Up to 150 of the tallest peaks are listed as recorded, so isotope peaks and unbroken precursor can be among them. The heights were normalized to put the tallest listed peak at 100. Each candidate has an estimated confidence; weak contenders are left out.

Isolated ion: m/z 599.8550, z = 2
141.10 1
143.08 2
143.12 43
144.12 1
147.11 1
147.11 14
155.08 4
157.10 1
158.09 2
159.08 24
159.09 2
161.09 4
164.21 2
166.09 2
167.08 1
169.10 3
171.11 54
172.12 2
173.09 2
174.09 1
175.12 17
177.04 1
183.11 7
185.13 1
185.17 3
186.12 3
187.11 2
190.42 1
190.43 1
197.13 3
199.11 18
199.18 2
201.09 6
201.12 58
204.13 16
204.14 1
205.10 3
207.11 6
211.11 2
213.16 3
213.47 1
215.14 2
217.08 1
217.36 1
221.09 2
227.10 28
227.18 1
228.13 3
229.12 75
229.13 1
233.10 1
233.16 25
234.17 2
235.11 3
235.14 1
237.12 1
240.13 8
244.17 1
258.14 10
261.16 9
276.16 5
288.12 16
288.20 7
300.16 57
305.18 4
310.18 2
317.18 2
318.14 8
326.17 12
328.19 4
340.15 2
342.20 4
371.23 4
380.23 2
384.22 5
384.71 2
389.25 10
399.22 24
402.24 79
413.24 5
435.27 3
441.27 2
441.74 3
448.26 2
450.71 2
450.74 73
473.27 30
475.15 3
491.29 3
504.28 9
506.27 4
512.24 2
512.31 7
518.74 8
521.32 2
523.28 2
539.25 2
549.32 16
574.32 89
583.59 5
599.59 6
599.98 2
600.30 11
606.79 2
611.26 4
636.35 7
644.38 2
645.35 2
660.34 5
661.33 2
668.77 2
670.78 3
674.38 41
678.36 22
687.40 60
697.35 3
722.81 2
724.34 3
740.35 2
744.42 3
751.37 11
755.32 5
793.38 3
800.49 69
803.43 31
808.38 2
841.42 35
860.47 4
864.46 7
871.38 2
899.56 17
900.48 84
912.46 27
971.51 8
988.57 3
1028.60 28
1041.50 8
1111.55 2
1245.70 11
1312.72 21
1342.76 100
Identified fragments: 147.11: y1, 204.13: y2, 305.18: y3, 402.24: y4, 473.27: y5, 574.32: y6, 687.40: y7, 800.49: y8, 899.56: y9, 1028.60: y10, 171.11: b2, 300.16: b3, 399.22: b4, 512.31: b5, 186.12: y2-H2O, 187.11: y2-NH3, 384.22: y4-H2O, 441.27: y9-H2O²⁺, 143.12: a2, 371.23: a4, 310.18: VEV-H2O internal, 328.19: VEV internal, 342.20: EVL internal, 144.12: a2 13C, 172.12: b2 13C
First choice: AVEVLLTAPTGK
Confidence in the match: near certain
Could also be: none
Mods: none | Explained intensity: 37% | Bond coverage: 10 of 11 | Organism: Mus musculus | Precursor neutral mass: 1197.695 Da | Order not fixed by the main ion series: A1-V2

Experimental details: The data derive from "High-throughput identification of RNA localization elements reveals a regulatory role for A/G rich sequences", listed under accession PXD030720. The biological source of the sample is Mus musculus. Protease for the digest: trypsin. The instrument in this experiment was Q Exactive HF. Where isotope peaks gave a fragment's charge, it was converted to its singly charged m/z.